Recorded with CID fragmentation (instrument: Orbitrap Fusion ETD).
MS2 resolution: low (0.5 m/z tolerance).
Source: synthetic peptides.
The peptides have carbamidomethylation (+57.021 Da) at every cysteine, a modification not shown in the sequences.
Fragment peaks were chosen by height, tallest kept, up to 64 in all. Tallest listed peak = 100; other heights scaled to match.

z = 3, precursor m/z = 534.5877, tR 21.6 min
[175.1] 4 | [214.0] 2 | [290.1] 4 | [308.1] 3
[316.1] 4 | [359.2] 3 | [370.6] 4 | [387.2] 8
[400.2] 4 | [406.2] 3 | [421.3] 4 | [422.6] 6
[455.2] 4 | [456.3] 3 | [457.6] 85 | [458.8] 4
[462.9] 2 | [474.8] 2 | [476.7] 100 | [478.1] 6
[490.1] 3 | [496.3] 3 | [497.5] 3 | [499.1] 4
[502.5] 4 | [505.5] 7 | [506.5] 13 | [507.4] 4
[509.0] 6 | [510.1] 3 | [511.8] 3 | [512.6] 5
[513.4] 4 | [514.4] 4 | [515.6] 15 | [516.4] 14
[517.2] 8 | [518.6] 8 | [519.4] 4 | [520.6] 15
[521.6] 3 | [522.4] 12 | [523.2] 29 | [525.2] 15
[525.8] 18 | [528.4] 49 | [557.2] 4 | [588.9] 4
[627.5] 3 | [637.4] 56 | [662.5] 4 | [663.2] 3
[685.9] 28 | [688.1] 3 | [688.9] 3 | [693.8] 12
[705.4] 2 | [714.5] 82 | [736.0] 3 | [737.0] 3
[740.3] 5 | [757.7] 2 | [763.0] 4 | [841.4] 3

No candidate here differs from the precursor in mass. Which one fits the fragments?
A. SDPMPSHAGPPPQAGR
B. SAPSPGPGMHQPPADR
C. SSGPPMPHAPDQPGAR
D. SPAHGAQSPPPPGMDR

Choice C, SSGPPMPHAPDQPGAR.

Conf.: firm
Interpreted peaks: 387.2 (b8-H2O++ or y11-H2O+++), 400.2 (y4), 457.6 (y13+++), 474.8 (y9++), 476.7 (y14+++), 523.2 (y10++), 528.4 (y5), 557.2 (b6), 588.9 (y11++), 637.4 (y12++), 685.9 (y13++), 714.5 (y14++ or b15++), 740.3 (y7)